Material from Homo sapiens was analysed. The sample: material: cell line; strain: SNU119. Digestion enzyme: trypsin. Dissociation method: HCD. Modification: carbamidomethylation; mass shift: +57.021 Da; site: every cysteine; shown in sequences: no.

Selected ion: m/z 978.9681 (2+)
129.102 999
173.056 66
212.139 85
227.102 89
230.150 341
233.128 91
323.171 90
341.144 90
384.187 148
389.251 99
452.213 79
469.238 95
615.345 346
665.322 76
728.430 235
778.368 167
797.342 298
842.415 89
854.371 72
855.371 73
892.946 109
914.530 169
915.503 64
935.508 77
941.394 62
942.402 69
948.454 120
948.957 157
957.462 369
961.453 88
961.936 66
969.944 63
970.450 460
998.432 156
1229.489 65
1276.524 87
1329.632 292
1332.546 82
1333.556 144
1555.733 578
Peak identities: 389.251 (y3), 615.345 (y5), 728.430 (y6), 1329.632 (y11), 665.322 (y11 2+), 1555.733 (y13), 778.368 (y13 2+), 842.415 (y14 2+), 892.946 (y15 2+), 173.056 (b1), 1229.489 (b10), 129.102 (y1-H2O), 384.187 (b3-H2O), 970.450 (p-NH3 2+), 212.139 (int(TK-H2O)), 227.102 (int(PE)), 230.150 (int(TK)), 341.144 (int(PEN)), 469.238 (int(PENK))
First choice: [Carbamyl]-ETKPEPMEEDLPENKK
Match confidence: 90%
Modified residues: carbamylation on the N-terminus; Chemical formula: C82H133N21O32S; Theoretical neutral mass: 1955.9146 Da; Explained intensity: 64%; Bonds covered: 7 of 15; Organism: Homo sapiens; Measured neutral mass: 1955.922 Da; Order not fixed by the main ion series: P4-E5, P6-D10, P12-E13, N14-K16